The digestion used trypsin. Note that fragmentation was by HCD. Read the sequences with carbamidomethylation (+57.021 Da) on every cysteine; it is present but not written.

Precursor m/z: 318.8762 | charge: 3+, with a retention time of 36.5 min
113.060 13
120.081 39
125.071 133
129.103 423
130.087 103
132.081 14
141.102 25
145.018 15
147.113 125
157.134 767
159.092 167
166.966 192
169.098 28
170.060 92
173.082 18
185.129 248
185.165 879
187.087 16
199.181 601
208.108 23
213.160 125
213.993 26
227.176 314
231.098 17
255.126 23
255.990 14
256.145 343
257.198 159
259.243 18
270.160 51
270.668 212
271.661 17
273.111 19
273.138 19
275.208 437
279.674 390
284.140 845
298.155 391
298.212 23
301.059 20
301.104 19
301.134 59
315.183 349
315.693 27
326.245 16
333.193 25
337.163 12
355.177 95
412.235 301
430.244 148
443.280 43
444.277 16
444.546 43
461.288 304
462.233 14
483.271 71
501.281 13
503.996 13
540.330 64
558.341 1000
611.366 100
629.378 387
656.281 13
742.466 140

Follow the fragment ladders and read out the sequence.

The neutral mass of the precursor (m/z 318.8762, 3+) is 953.607 Da.

From a start of water plus a proton (19.018), the y ions read from the C-terminal end:
y1 147.113: +128.095 = K
y2 275.208: +128.095 = K
y3 461.288: +186.080 = W
y4 558.341: +97.053 = P
y5 629.378: +71.037 = A
y6 742.466: +113.088 = L/I
Beyond the last y ion, up to the whole peptide (MH+): 212.15 = a gap that could be L/I + V

b ions: N-terminus first, starting mass one proton (1.007):
b2 213.160: +212.153 = a gap that could be L/I + V
b3 326.245: +113.085 = L/I

These steps get as far as [212.153 Da]LAPWKK, leaving the gaps open. I and L are not distinguished.

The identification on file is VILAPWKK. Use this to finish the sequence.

The gap of 212.153 is VI, calculated 212.152.
The peptide's calculated mass is 953.606 Da.

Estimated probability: 99%
Matched peaks: 129.103 y(1)-18, 130.087 y(1)-17, 147.113 y(1), 159.092 immonium W, 185.165 a(2), 213.160 b(2), 257.198 y(2)-18, 275.208 y(2), 279.674 y(4)(2+), 298.212 internal ILA, 326.245 b(3), 355.177 internal APW, 412.235 internal PWK, 443.280 y(3)-18, 461.288 y(3), 483.271 internal APWK, 540.330 y(4)-18, 558.341 y(4), 629.378 y(5), 742.466 y(6)